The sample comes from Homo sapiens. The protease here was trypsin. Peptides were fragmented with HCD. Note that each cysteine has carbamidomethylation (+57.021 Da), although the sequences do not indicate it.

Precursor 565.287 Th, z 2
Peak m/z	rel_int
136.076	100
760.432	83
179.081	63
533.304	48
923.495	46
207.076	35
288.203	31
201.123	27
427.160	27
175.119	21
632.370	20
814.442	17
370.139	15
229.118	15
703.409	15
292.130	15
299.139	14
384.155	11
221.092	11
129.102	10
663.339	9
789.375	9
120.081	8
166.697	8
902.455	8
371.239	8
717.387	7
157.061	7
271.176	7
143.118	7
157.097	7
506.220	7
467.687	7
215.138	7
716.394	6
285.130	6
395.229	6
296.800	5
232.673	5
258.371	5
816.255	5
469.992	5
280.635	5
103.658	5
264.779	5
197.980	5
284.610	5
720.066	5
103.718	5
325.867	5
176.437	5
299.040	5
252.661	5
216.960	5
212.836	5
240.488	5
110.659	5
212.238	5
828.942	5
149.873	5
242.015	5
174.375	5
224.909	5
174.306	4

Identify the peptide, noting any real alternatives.
1. [+43.0058]-YYGAVGSTLR | confident

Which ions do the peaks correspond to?
imm(Y)	136.08
y8	760.43
a1	179.08
y5	533.30
y9	923.50
b1	207.08
y2	288.20
b3	427.16
y1	175.12
y6	632.37
b2	370.14
y7	703.41
internal YGA	292.13
internal YG	221.09
internal VG-CO	129.10
y3-H2O	371.24
y2-NH3	271.18
internal VG	157.10
internal TL	215.14